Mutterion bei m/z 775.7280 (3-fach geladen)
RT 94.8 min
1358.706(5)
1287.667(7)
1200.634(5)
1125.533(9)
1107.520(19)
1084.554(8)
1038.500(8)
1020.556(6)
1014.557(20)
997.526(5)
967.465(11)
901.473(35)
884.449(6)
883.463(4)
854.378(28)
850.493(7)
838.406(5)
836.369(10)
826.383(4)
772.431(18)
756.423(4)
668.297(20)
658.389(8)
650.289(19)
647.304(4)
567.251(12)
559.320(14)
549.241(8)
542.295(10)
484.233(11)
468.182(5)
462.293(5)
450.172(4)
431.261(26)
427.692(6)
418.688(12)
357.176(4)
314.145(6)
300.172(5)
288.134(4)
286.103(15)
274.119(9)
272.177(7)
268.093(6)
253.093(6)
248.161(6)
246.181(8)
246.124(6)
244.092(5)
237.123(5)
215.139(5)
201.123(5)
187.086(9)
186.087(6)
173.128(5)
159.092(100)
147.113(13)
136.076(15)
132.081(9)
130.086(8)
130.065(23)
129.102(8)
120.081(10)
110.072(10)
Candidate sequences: {"HDNTVTWLASWIENVQGQVK": "99%"}
Theoretical neutral mass: 2324.1549 Da; Precursor error: +3.1 ppm; Explained intensity: 80%; Backbone bonds with an ion: 16 of 19; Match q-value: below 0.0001; Stretches of unproven order: H1-D2, N3-T4, G17-Q18
Explained peaks: [(110.07, "imm(H)"), (129.10, "y1-H2O"), (130.09, "y1-NH3"), (147.11, "y1"), (159.09, "imm(W)"), (173.13, "internal TV-CO"), (186.09, "internal QG"), (201.12, "internal TV"), (244.09, "internal EN"), (246.12, "internal SW-CO"), (246.18, "y2"), (253.09, "b2"), (272.18, "internal WL-CO"), (274.12, "internal SW"), (288.13, "internal TW"), (300.17, "internal WL"), (314.15, "internal QGQ"), (357.18, "internal IEN"), (418.69, "b7-H2O++"), (427.69, "b7++"), (431.26, "y4"), (450.17, "b4-H2O"), (468.18, "b4"), (484.23, "b8++"), (542.30, "y5-NH3"), (549.24, "b5-H2O"), (559.32, "y5"), (567.25, "b5"), (647.30, "b11-H2O++"), (650.29, "b6-H2O"), (658.39, "y6"), (668.30, "b6"), (772.43, "y7"), (826.38, "a7"), (836.37, "b7-H2O"), (854.38, "b7"), (883.46, "y8-H2O"), (884.45, "y8-NH3"), (901.47, "y8"), (967.47, "b8"), (997.53, "y9-NH3"), (1014.56, "y9"), (1038.50, "b9"), (1107.52, "b10-H2O"), (1125.53, "b10"), (1200.63, "y10"), (1287.67, "y11"), (1358.71, "y12")]

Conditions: Derived from Drosophila melanogaster. The proteins were cleaved with trypsin. Peptides were fragmented with HCD and the spectra were recorded on Q Exactive.